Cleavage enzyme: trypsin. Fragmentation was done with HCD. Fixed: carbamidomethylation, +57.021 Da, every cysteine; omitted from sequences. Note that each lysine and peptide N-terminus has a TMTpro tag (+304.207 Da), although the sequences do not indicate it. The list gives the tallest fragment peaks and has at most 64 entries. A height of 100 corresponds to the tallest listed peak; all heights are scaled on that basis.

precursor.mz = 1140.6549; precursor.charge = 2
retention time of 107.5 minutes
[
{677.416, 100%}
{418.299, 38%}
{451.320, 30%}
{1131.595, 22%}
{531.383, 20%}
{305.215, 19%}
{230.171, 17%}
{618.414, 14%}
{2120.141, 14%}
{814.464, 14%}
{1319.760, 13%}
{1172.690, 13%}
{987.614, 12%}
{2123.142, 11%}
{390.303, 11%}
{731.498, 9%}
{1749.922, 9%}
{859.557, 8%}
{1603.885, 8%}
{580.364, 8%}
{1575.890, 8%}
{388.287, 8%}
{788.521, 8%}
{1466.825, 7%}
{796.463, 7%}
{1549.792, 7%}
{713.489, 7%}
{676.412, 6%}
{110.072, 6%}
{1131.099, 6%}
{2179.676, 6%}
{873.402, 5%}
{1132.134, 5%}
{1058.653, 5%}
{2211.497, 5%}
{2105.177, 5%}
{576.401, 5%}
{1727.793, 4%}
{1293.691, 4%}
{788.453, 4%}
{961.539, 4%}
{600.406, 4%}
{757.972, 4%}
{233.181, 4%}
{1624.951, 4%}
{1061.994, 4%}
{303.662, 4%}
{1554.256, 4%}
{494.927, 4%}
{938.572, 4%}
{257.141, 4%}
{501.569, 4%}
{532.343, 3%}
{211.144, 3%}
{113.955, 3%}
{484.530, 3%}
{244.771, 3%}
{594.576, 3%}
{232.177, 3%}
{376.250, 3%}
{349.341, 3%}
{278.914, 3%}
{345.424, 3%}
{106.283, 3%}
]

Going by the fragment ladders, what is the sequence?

Given a precursor m/z of 1140.6549 and a charge of 2+, the neutral mass equals 2279.295 Da.

y series, read from the C-terminus, starting from water plus a proton (19.018):
y1 451.320: +432.302 = K(+304.21)
y2 580.364: +129.044 = E
y3 677.416: +97.052 = P
y5 961.539: +284.123 = tentatively F + H, order unknown
y(n) 1293.691: +332.152 = unidentified residues
y(n) 1549.792: +256.101 = maybe Q + Q
y(n) 1749.922: +200.130 = tentatively L/I + S, or T + V, order unknown
The whole peptide (MH+) lies 530.38 above the last y ion, matching maybe L/I + L/I, after taking off the terminal +304.21

Series: b; read from: N-terminus; start: a proton (1.007):
b1 418.299: +417.292 = L/I with the terminal +304.21
b2 531.383: +113.084 = L/I
b3 618.414: +87.031 = S
b4 731.498: +113.084 = L/I
b5 788.521: +57.023 = G
b6 859.557: +71.036 = A
b7 987.614: +128.057 = Q
b8 1058.653: +71.039 = A
b9 1172.690: +114.037 = N
b10 1319.760: +147.070 = F
b11 1466.825: +147.065 = F
b12 1603.885: +137.060 = H
MH+ less water exceeds the last b ion by 658.41, corresponding to unidentified residues

The matching sequence is LLSLGAQANFFHPEK, which has a calculated mass of 2279.292 Da. The ladders do not distinguish L from I.

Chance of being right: 0.99
Peaks accounted for:
451.320	y1
580.364	y2
677.416	y3
961.539	y5
1293.691	y8
1549.792	y11
1749.922	y13
418.299	b1
531.383	b2
618.414	b3
731.498	b4
788.521	b5
859.557	b6
987.614	b7
1058.653	b8
1172.690	b9
1319.760	b10
1466.825	b11
1603.885	b12
796.463	y4-H2O
600.406	b3-H2O
713.489	b4-H2O
390.303	a1
1575.890	a12
1132.134	prec-NH3²⁺
110.072	immonium H
305.215	tag ion